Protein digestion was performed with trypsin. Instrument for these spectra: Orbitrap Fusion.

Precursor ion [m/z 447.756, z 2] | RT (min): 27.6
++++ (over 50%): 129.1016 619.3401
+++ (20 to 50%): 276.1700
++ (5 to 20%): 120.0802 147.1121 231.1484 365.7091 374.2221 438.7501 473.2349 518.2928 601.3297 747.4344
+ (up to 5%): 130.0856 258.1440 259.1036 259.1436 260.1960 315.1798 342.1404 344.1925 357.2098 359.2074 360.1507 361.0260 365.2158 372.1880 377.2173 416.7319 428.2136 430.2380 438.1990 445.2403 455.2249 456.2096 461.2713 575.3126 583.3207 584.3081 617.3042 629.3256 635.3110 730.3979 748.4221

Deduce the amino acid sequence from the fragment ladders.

The 2+ precursor ion, m/z 447.756, has neutral mass 893.497 Da.

Here is the y series, read from the C-terminus and starting from water plus a proton (19.018):
y1 147.1121: +128.0943 = K
y2 260.1960: +113.0839 = L/I
y4 461.2713: +201.0753 = a gap (could be N + S, in either order)
y5 518.2928: +57.0215 = G
y6 619.3401: +101.0473 = T
y7 747.4344: +128.0943 = K
Beyond the last y ion, up to the whole peptide (MH+): 147.07 = F

Stepping through the b ions from the N-terminus, beginning from a proton (1.007):
b2 276.1700: +275.1627 = a gap (could be F + K, in either order)
b3 377.2173: +101.0473 = T
b? 635.3110: +258.0937 = perhaps E + E
The gap from the last b ion to the whole peptide (MH+, less water) is 241.18, which corresponds to a gap (could be K + L/I, in either order)

From these steps alone: FKTG[201.0753 Da]LK. L is written for L/I.

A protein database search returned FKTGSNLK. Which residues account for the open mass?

Gap 201.0753 -> SN (201.075)
Total: 893.497 Da calculated, 893.497 Da from the precursor.

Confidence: high
Ion assignments: 120.0802: immonium F, 129.1016: y1-H2O, 130.0856: y1-NH3, 147.1121: y1, 259.1036: internal-GSN, 259.1436: b2-NH3, 260.1960: y2, 276.1700: b2, 357.2098: y3-NH3, 359.2074: b3-H2O, 360.1507: internal-TGSN, 365.2158: y7-H2O²⁺, 365.7091: y7-NH3²⁺, 372.1880: internal-GSNL, 374.2221: y7²⁺, 377.2173: b3, 438.7501: precursor-H2O²⁺, 461.2713: y4, 518.2928: y5, 601.3297: y6-H2O, 617.3042: b6-H2O, 619.3401: y6, 635.3110: b6, 747.4344: y7